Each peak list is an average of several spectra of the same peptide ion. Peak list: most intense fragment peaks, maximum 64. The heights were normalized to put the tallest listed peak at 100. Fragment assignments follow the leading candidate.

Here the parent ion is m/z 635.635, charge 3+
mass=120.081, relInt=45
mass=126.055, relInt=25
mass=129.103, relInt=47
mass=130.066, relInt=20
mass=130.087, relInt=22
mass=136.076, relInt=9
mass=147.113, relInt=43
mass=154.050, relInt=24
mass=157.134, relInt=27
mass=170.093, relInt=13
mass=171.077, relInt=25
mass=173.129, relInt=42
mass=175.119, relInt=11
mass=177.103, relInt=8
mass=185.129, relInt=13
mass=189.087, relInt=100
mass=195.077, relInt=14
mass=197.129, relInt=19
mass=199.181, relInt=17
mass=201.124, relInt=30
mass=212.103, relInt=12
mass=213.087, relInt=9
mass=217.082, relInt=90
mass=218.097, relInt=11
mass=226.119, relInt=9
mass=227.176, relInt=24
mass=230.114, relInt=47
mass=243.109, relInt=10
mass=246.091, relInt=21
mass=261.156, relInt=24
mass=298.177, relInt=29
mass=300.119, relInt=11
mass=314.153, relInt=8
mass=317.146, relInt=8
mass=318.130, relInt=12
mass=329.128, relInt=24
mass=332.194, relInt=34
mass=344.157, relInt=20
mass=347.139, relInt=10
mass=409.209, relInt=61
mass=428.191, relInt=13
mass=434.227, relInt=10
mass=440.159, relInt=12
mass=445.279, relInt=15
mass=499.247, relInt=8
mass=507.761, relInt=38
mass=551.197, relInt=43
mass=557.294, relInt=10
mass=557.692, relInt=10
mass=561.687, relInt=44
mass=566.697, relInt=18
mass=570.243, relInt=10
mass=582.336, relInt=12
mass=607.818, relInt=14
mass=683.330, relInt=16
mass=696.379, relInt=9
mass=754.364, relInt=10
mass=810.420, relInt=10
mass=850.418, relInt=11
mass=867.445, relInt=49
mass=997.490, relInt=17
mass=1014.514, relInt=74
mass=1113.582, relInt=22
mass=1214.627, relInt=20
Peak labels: 120.081 is Imm-F | 129.103 is y1-H2O | 130.087 is y1-NH3 | 147.113 is y1 | 157.134 is internal-IA-CO | 173.129 is internal-TV-CO | 185.129 is internal-IA | 189.087 is a2 | 201.124 is internal-TV | 212.103 is internal-TQ-H2O | 217.082 is b2 | 218.097 is internal-NM-CO | 230.114 is internal-TQ | 243.109 is internal-QN | 246.091 is internal-NM | 261.156 is y2 | 300.119 is b3-H2O | 318.130 is b3 | 329.128 is internal-NMT-H2O | 332.194 is y3 | 344.157 is internal-TQN | 347.139 is internal-NMT | 434.227 is y8^2 | 445.279 is y4 | 499.247 is y9-NH3^2 | 507.761 is y9^2 | 557.294 is y10^2 | 582.336 is y5 | 607.818 is y11^2 | 696.379 is y6 | 810.420 is y7 | 850.418 is y8-NH3 | 867.445 is y8 | 997.490 is y9-NH3 | 1014.514 is y9 | 1113.582 is y10 | 1214.627 is y11
Suggested sequence: SETQNMTVFGNNHIANK (secure)
Chemical formula: C79H125N25O28S
Explained intensity: 67%
Order not fixed by the main ion series: S1-E2, Q4-M6

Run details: The biological material was derived from Escherichia coli. Fragmented using HCD.